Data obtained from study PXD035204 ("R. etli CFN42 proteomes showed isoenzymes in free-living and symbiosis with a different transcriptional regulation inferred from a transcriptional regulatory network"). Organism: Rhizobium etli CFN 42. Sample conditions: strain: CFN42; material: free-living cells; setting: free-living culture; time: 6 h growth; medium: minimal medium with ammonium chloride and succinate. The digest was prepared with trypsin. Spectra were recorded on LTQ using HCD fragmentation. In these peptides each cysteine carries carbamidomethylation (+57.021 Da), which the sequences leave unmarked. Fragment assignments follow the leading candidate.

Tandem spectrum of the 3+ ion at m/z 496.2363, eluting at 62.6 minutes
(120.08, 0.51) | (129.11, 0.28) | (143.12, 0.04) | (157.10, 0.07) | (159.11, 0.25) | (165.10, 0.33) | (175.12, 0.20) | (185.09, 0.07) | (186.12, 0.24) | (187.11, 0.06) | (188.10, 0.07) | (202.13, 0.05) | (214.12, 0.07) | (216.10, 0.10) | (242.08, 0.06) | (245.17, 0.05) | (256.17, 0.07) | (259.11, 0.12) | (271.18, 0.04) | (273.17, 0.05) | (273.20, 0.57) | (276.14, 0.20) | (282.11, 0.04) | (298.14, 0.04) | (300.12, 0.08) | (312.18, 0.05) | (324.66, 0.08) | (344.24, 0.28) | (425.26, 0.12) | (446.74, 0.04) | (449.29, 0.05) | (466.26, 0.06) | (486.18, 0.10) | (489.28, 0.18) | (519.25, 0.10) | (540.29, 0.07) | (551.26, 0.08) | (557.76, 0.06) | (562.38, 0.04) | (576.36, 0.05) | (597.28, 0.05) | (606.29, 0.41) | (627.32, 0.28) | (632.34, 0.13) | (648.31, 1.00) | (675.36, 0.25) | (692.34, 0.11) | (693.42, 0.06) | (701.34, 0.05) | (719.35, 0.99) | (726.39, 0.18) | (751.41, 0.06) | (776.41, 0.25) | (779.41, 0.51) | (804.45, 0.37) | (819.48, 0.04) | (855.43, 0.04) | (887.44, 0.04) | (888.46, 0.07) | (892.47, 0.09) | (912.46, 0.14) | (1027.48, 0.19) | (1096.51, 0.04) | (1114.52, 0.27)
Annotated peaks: y1+ +R at 175.12; y2+ +H at 312.18; y3+ +L at 425.26; y4+ +D at 540.29; y5+ +S at 627.32; y6+ +V at 726.39; y7+ +E at 855.43; y8+ +G at 912.46; y9+ +D at 1027.48; y10+ +S at 1114.52; y10++ at 557.76; y11++ +P at 606.29; b2+ +FQ at 276.14; y10-H2O+ at 1096.51; y11-H2O++ at 597.28; b2-NH3+ at 259.11; PSD-H2O internal at 282.11; PSD internal at 300.12; PSDGE internal at 486.18; imm. F at 120.08
Peptide call: FQPSDGEVSDLHR, probability 99%
Share of listed intensity explained: 30%
Cleavages seen: 11 of 12
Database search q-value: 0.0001
Source protein: L-ribulokinase protein (rtlK, Q2K6L9)
Organism: Rhizobium etli
Neutral mass: 1485.687 Da